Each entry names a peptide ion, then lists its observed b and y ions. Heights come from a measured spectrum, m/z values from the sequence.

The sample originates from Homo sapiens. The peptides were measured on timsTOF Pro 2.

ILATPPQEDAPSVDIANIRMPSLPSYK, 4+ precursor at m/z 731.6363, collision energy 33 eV
298.213:347 [b3] 397.208:232 [y3] 399.260:304 [b4] 494.261:226 [y4] 496.313:178 [b5]
539.789:37 [y9++] 593.366:255 [b6] 596.331:183 [y10++] 607.345:252 [y5] 653.353:312 [y11++]
688.871:115 [y12++] 694.377:226 [y6] 721.424:378 [b7] 745.413:501 [y13++] 802.927:246 [y14++]
850.467:117 [b8] 852.461:298 [y15++] 895.977:301 [y16++] 922.470:100 [y8] 944.503:1000 [y17++]
965.494:138 [b9] 980.022:221 [y18++] 1036.531:198 [b10] 1037.536:206 [y19++] 1078.571:77 [y9]
1102.057:353 [y20++] 1133.584:258 [b11] 1214.612:175 [y22++] 1220.616:264 [b12] 1263.139:244 [y23++]
1305.698:32 [y11] 1376.735:206 [y12]

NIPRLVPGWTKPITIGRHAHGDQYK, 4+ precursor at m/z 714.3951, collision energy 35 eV
228.134:80 [b2] 310.176:112 [y2] 409.693:110 [y7++] 438.235:143 [y3] 481.288:42 [b4]
517.301:89 [b9++] 553.262:82 [y4] 567.825:156 [b10++] 584.784:94 [y10++] 594.372:113 [b5]
610.283:68 [y5] 631.872:109 [b11++] 641.326:66 [y11++] 680.398:94 [b12++] 691.850:122 [y12++]
693.441:290 [b6] 747.342:63 [y6] 748.392:45 [y13++] 796.918:1000 [y14++] 818.379:61 [y7]
847.515:227 [b8] 860.966:172 [y15++] 911.490:164 [y16++] 950.568:53 [b17++] 955.438:46 [y8]
1033.040:96 [y18++] 1033.594:183 [b9] 1054.616:84 [b19++] 1081.566:104 [y19++] 1134.642:130 [b10]
1151.656:69 [b21++] 1168.561:99 [y10] 1262.737:96 [b11] 1281.645:40 [y11] 1382.692:89 [y12]

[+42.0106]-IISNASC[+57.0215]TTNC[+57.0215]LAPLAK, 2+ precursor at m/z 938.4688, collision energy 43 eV
269.186:428 [b2] 428.287:1000 [y4] 470.261:226 [b4] 499.324:365 [y5] 541.298:707 [b5]
612.408:229 [y6] 628.330:320 [b6] 772.439:316 [y7] 886.482:290 [y8] 987.529:226 [y9]
1088.577:368 [y10] 1248.608:83 [y11] 1335.640:207 [y12] 1406.677:154 [y13] 1520.720:312 [y14]

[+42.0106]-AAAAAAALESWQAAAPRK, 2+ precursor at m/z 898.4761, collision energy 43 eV
256.129:888 [b3] 327.166:864 [b4] 398.203:1000 [b5] 469.241:768 [b6] 471.304:696 [y4]
540.278:888 [b7] 542.341:432 [y5] 653.362:880 [b8] 741.437:448 [y7] 782.404:584 [b9]
869.436:472 [b10] 1014.548:176 [y9] 1055.516:312 [b11] 1143.591:632 [y10] 1256.675:120 [y11]
1327.712:424 [y12] 1398.749:640 [y13] 1469.786:288 [y14] 1540.823:384 [y15]

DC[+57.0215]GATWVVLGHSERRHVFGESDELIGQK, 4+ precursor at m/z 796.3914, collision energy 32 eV
276.065:522 [b2] 333.086:594 [b3] 404.123:935 [b4] 505.171:333 [b5] 687.404:471 [y6]
790.319:362 [b7] 802.430:377 [y7] 1002.471:1000 [b9] 1083.026:696 [b19++]

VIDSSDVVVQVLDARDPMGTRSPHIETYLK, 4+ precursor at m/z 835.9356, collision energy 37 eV
213.160:447 [b2] 328.187:542 [b3] 524.308:389 [y4] 617.278:256 [b6] 716.346:298 [b7]
815.415:1000 [b8] 815.424:401 [y14++] 986.507:401 [y17++] 1042.542:149 [b10] 1100.563:496 [y19++]
1150.097:355 [y20++]

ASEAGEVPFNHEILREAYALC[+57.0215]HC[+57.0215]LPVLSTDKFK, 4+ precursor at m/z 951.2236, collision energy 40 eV
359.156:354 [b4] 416.178:427 [b5] 545.220:1000 [b6] 638.351:583 [y5] 644.289:990 [b7]
937.535:729 [y8] 1034.588:323 [y9] 1147.672:990 [y10] 1268.554:938 [b12]

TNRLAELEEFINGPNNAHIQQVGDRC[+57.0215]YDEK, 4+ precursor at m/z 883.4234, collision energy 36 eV
372.199:716 [b3] 435.692:550 [y6++] 464.248:536 [b8++] 528.770:962 [b9++] 556.320:133 [b5]
602.304:621 [b10++] 685.363:118 [b6] 715.867:360 [b12++] 744.378:687 [b13++] 755.851:294 [y12++]
824.381:550 [y13++] 927.489:365 [b8] 942.466:431 [b17++] 1022.469:1000 [y17++] 1042.426:393 [y8]
1050.979:512 [y18++] 1056.532:483 [b9] 1108.001:412 [y19++] 1164.543:469 [y20++] 1203.600:270 [b10]
1302.598:190 [y22++] 1316.684:114 [b11] 1367.120:573 [y23++]

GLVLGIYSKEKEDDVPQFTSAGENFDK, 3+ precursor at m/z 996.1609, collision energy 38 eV
383.265:706 [b4] 440.287:902 [b5] 670.810:1000 [y12++] 709.315:794 [y6] 716.434:375 [b7]
716.888:768 [b13++] 803.466:794 [b8] 823.935:857 [b15++] 968.432:464 [y9] 1010.025:544 [b18++]
1060.604:571 [b10] 1104.065:420 [b20++] 1217.556:831 [y21++] 1243.559:625 [y11] 1340.612:348 [y12]
1359.151:348 [y24++]

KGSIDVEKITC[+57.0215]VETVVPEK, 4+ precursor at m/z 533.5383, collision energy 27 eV
536.306:156 [b10++] 581.295:786 [y10++] 637.837:760 [y11++] 665.855:526 [b12++] 801.435:1000 [y7]
815.940:708 [y14++]